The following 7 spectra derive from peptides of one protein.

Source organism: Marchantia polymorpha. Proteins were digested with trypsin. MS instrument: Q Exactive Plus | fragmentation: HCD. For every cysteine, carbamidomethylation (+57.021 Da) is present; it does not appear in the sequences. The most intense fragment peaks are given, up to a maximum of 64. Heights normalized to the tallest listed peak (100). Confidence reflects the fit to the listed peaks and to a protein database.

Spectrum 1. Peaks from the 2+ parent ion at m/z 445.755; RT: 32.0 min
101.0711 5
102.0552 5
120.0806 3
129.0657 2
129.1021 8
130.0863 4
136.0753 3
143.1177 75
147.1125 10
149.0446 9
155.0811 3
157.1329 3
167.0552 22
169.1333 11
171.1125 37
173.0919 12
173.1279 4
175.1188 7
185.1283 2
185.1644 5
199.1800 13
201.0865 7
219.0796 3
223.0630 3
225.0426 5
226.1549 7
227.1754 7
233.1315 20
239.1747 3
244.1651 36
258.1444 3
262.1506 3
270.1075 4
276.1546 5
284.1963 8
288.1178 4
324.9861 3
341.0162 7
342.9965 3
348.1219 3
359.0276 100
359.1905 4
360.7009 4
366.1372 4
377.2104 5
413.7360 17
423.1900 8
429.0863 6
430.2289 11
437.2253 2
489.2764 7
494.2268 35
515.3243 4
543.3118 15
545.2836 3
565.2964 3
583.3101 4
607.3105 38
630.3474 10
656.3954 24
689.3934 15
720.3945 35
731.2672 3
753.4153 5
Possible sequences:
* AVILAM(+15.99)EK [99%]
Explained peaks: y1 147.1125, y2 276.1546, y3 423.1900, y4 494.2268, y5 607.3105, y6 720.3945, y6++ 360.7009, b2 171.1125, b3 284.1963, y1-H2O 129.1021, y1-NH3 130.0863, y2-H2O 258.1444, y3-CH4SO 359.1905, y4-CH4SO 430.2289, y5-CH4SO 543.3118, y6-CH4SO 656.3954, a2 143.1177, int. AM(+15.99)E 348.1219, imm E 102.0552

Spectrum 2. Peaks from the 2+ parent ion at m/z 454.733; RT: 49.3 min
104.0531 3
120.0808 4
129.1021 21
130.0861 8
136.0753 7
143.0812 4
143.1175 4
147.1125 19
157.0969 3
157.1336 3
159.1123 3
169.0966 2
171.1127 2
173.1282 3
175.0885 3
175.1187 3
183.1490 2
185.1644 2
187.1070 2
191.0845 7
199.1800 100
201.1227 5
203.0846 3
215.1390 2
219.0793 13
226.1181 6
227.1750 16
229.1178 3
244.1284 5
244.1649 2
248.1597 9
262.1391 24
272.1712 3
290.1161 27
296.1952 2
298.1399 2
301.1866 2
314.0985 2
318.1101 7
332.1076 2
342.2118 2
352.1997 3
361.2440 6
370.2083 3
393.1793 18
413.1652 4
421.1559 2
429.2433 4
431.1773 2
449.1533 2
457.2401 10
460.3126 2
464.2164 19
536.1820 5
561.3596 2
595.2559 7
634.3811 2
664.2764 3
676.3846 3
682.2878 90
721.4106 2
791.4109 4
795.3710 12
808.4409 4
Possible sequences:
* LISMAMDK [99%]
Explained peaks: y1 147.1125, y2 262.1391, y3 393.1793, y4 464.2164, y5 595.2559, y6 682.2878, y7 795.3710, b2 227.1750, y1-H2O 129.1021, y1-NH3 130.0861, y2-H2O 244.1284, y6-H2O 664.2764, b3-H2O 296.1952, a2 199.1800, int. IS-CO 173.1282, int. MA-CO 175.0885, int. SM-CO 191.0845, int. IS 201.1227, int. MA 203.0846, int. SM 219.0793, int. SMA 290.1161, int. AMD 318.1101, int. SMAM 421.1559, int. MAMD 449.1533, imm M 104.0531

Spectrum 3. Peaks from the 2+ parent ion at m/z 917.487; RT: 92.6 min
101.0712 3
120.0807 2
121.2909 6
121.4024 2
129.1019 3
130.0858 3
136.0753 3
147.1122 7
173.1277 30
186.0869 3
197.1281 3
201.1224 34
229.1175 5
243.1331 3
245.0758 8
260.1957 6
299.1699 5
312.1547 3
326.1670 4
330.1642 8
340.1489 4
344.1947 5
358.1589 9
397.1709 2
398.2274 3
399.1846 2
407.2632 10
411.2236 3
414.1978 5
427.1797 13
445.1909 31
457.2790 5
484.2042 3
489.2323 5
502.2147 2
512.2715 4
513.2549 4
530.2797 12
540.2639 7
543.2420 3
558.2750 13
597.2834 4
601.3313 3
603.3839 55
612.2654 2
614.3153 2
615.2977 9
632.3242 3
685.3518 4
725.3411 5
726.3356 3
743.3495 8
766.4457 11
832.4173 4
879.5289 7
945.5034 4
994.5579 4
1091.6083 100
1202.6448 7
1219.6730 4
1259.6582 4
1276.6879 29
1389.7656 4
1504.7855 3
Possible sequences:
* SLEDLGQPDLYPVFLK [99%]
Explained peaks: y1 147.1122, y2 260.1957, y3 407.2632, y5 603.3839, y6 766.4457, y7 879.5289, y8 994.5579, y9 1091.6083, y10 1219.6730, y11 1276.6879, y12 1389.7656, y13 1504.7855, b2 201.1224, b3 330.1642, b4 445.1909, b5 558.2750, b6 615.2977, b7 743.3495, y1-H2O 129.1019, y1-NH3 130.0858, y10-NH3 1202.6448, y10-H2O++ 601.3313, y11-NH3 1259.6582, b3-H2O 312.1547, b4-H2O 427.1797, b5-H2O 540.2639, b6-H2O 597.2834, b7-H2O 725.3411, a2 173.1277, a5 530.2797, int. GQ 186.0869, int. PV 197.1281, int. DL 229.1175, int. LE 243.1331, int. ED 245.0758, int. LGQ 299.1699, int. PDL 326.1670, int. LED-H2O 340.1489, int. PVF 344.1947, int. LED 358.1589, int. DLGQ 414.1978, int. PVFL 457.2790, int. PDLY 489.2323, int. PDLYPV 685.3518, imm Q 101.0712, imm F 120.0807, imm Y 136.0753

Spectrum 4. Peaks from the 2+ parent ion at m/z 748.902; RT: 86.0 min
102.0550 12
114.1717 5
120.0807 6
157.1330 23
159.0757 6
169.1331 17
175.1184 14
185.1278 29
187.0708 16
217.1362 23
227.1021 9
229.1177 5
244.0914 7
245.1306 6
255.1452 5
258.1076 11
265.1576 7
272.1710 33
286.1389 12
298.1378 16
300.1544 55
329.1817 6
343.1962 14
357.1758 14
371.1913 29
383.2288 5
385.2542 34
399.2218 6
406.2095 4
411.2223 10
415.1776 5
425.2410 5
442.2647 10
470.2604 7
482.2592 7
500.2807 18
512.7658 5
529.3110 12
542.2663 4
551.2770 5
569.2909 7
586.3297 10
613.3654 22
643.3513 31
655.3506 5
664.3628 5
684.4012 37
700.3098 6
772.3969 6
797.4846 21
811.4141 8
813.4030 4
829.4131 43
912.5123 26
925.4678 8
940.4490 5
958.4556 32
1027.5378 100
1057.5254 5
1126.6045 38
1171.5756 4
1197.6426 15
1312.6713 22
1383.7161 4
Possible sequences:
* LADAVDDLALDIPR [99%]
Explained peaks: y1 175.1184, y2 272.1710, y3 385.2542, y4 500.2807, y5 613.3654, y6 684.4012, y7 797.4846, y8 912.5123, y9 1027.5378, y10 1126.6045, y11 1197.6426, y12 1312.6713, y13 1383.7161, b2 185.1278, b3 300.1544, b4 371.1913, b5 470.2604, b7 700.3098, b8 813.4030, y2-NH3 255.1452, a2 157.1330, a4 343.1962, a5 442.2647, int. AD-CO 159.0757, int. AD 187.0708, int. DL 229.1177, int. ADA 258.1076, int. DAV 286.1389, int. ADAV 357.1758, int. DDLA 415.1776

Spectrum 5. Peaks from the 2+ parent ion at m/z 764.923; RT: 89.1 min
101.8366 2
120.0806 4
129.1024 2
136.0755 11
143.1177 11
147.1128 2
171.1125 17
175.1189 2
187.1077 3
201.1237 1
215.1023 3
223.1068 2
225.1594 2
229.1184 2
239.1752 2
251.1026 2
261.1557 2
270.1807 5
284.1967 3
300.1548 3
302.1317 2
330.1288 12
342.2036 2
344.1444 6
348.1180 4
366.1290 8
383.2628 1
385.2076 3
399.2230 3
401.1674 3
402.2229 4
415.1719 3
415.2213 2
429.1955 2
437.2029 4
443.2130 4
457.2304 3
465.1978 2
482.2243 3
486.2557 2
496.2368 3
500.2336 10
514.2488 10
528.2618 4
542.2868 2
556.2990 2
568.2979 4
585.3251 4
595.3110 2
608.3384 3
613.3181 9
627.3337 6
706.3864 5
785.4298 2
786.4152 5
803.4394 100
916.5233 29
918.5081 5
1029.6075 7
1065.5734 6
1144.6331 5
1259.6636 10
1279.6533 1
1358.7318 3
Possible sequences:
* AVVDDILPPSFLSR [99%]
Explained peaks: y1 175.1189, y6 706.3864, y7 803.4394, y7++ 402.2229, y8 916.5233, y9 1029.6075, y10 1144.6331, y11 1259.6636, y12 1358.7318, b2 171.1125, b3 270.1807, b4 385.2076, b5 500.2336, b6 613.3181, y7-H2O 785.4298, y7-NH3 786.4152, b5-H2O 482.2243, b6-H2O 595.3110, a2 143.1177, a6 585.3251, int. VD-CO 187.1077, int. LS 201.1237, int. VD 215.1023, int. DI 229.1184, int. VDD 330.1288, int. DIL 342.2036, int. DDI 344.1444, int. VVDD 429.1955, int. VDDI 443.2130, int. DDIL 457.2304, imm F 120.0806

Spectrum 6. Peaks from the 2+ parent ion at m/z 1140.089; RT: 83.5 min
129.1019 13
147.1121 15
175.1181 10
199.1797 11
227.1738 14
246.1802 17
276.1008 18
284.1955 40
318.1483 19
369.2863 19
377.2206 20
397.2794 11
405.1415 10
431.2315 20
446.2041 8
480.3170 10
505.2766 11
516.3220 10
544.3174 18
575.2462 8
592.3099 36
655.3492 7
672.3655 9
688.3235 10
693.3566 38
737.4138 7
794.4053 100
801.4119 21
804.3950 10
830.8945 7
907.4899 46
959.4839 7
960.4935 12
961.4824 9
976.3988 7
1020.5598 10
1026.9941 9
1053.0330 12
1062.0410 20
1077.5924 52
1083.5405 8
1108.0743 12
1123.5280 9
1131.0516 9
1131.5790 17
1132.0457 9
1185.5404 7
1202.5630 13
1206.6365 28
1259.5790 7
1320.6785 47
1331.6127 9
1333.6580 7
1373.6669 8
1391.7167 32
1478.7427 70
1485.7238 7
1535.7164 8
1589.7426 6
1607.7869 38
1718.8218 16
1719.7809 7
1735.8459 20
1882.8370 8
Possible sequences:
* LLGLM(+15.99)QESANEGLITTSQMVK [99%]
Explained peaks: y1 147.1121, y2 246.1802, y3 377.2206, y4 505.2766, y5 592.3099, y6 693.3566, y7 794.4053, y8 907.4899, y9 1020.5598, y10 1077.5924, y11 1206.6365, y12 1320.6785, y13 1391.7167, y14 1478.7427, y15 1607.7869, y15++ 804.3950, y16 1735.8459, y19++ 1026.9941, y20++ 1083.5405, b2 227.1738, b3 284.1955, b4 397.2794, b5 544.3174, b6 672.3655, b7 801.4119, b9 959.4839, b11 1202.5630, b12 1259.5790, y1-H2O 129.1019, y16-NH3 1718.8218, b5-CH4SO 480.3170, b6-NH3 655.3492, b7-CH4SO 737.4138, b11-NH3 1185.5404, a2 199.1797, a4 369.2863, a5 516.3220, parent-CH4SO++ 1108.0743, parent-NH3++ 1131.5790, int. M(+15.99)Q 276.1008, int. GLM(+15.99) 318.1483, int. M(+15.99)QE 405.1415, int. LGLM(+15.99) 431.2315, int. GLM(+15.99)Q 446.2041

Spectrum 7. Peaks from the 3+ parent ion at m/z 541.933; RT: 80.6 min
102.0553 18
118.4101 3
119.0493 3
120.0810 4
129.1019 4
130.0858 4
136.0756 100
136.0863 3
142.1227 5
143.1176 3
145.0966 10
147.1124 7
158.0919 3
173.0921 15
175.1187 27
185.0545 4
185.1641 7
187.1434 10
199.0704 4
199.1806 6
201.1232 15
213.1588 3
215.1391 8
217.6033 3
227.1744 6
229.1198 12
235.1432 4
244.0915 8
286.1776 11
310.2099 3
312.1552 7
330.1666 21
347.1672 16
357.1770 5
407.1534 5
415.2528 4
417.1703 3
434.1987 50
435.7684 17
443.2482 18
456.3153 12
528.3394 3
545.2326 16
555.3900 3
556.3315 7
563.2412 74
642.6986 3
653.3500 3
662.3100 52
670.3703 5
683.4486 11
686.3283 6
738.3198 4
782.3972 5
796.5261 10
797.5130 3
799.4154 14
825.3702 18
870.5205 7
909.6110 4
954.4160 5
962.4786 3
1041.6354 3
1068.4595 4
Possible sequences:
* ITDLLNEYVESGDR [99%]
Explained peaks: y1 175.1187, y3 347.1672, y4 434.1987, y4++ 217.6033, y5 563.2412, y6 662.3100, y7 825.3702, y8 954.4160, y9 1068.4595, b2 215.1391, b3 330.1666, b4 443.2482, b5 556.3315, b6 670.3703, b7 799.4154, b8 962.4786, y1-NH3 158.0919, y4-NH3 417.1703, y5-H2O 545.2326, b3-H2O 312.1552, b6-NH3 653.3500, b7-NH3 782.3972, a2 187.1434, a4 415.2528, a5 528.3394, int. LL-CO 199.1806, int. DL-CO 201.1232, int. LL 227.1744, int. DL 229.1198, int. NE 244.0915, int. LNE 357.1770, int. NEY 407.1534, imm E 102.0553, imm Y 136.0756

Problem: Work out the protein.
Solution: MI domain-containing protein (AXG93_4343s1630, A0A176VVE9).

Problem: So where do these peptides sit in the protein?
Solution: LISMAMDK (162-169), AVVDDILPPSFLSR (226-239), ITDLLNEYVESGDR (290-303), AVILAMEK (326-333), LADAVDDLALDIPR (365-378), SLEDLGQPDLYPVFLK (444-459), LLGLMQESANEGLITTSQMVK (637-657).

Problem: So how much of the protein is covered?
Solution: Coverage by residue: 95 of 711 (13%).